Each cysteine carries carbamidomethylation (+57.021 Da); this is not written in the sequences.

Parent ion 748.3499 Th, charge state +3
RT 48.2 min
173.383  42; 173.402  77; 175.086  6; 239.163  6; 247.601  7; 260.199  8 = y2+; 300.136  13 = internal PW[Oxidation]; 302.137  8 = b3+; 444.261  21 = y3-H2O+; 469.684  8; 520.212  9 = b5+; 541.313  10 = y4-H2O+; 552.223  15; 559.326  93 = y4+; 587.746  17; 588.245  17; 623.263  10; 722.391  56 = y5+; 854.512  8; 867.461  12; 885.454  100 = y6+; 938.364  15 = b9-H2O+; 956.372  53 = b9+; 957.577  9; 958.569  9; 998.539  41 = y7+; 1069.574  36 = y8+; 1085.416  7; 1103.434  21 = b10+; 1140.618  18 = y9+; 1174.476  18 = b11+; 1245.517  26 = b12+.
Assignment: SDVAM[Oxidation]YDSAFAALYYPW[Oxidation]IK
Confidence: more likely than not
Next best: SDVAM[Oxidation]YDSAFAALYYP[Oxidation]WIK (less likely)

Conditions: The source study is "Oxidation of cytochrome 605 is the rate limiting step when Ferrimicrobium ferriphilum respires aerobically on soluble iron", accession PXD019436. The sample was sourced from Ferrimicrobium acidiphilum DSM 19497. Sample details: run type: fraction series; strain: DSM 19497; material: cells; fraction: basic reverse phase fraction 02. Enzyme used for proteolysis: trypsin. Tandem mass spectra were obtained on Orbitrap Fusion by means of HCD fragmentation.